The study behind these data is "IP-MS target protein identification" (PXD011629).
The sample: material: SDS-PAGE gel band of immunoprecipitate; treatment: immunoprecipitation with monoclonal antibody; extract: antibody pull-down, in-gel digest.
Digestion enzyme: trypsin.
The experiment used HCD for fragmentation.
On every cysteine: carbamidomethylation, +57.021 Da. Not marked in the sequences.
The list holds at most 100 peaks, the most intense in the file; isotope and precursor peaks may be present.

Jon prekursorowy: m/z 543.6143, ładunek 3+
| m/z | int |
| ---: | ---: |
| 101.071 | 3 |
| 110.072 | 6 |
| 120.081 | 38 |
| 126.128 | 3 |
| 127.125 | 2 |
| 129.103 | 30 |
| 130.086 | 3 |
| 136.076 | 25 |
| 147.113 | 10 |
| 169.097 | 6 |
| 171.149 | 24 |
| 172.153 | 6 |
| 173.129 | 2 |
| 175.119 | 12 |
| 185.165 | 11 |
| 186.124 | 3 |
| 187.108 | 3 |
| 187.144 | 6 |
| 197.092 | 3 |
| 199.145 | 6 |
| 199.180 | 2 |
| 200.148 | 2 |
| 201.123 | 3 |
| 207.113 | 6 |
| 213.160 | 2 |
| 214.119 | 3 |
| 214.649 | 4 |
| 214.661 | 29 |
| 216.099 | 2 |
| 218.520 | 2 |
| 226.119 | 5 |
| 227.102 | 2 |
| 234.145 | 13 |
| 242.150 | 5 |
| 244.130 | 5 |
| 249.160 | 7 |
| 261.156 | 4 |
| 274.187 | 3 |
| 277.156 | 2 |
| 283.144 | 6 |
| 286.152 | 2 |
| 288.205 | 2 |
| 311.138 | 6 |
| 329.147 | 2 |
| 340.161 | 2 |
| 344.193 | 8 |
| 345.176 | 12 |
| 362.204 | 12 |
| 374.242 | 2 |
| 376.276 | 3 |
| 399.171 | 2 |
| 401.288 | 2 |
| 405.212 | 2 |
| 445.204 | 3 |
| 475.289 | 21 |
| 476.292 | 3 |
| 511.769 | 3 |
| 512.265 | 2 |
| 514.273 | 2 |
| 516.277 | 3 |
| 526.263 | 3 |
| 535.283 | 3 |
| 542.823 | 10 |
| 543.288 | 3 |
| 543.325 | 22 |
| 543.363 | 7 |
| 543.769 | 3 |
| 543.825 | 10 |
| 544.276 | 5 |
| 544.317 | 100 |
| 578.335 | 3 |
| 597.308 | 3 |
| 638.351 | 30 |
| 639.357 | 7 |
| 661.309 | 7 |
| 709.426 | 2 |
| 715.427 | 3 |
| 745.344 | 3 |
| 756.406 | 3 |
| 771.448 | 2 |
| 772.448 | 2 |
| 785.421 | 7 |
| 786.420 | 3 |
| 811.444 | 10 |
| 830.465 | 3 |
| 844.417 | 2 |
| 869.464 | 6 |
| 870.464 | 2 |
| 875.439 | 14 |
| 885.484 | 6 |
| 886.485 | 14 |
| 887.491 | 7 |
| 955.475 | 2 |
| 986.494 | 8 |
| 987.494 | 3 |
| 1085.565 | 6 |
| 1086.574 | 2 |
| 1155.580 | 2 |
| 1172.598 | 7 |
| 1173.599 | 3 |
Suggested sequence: VNDKSVGGSFYLQSK 99%
Mods: none
Precursor error: +0.3 ppm
Matched intensity: 42%
Backbone bonds with an ion: 11 of 14
Observed mass: 1627.821 Da
Order taken from the database: V1-N2, G7-S9
Assignments:
y1	147.113
y2	234.145
y3	362.204
y4	475.289
y5	638.351
y6	785.421
y9	986.494
y10	1085.565
y11	1172.598
b2	214.119
b3	329.147
b9	844.417
y1-H2O	129.103
y1-NH3	130.086
y3-H2O	344.193
y3-NH3	345.176
y11-NH3	1155.580
b2-NH3	197.092
b3-H2O	311.138
b5-H2O	526.263
a2	186.124
int SV-H2O	169.097
int SV	187.108
int QS	216.099
int LQ	242.150
int DK	244.130
int YL-CO	249.160
int YL	277.156
int YLQ	405.212
int NDKS	445.204
imm. Q	101.071
imm. F	120.081
imm. Y	136.076
y4+i	476.292
y5+i	639.357
y6+i	786.420
y9+i	987.494
y10+i	1086.574
y11+i	1173.599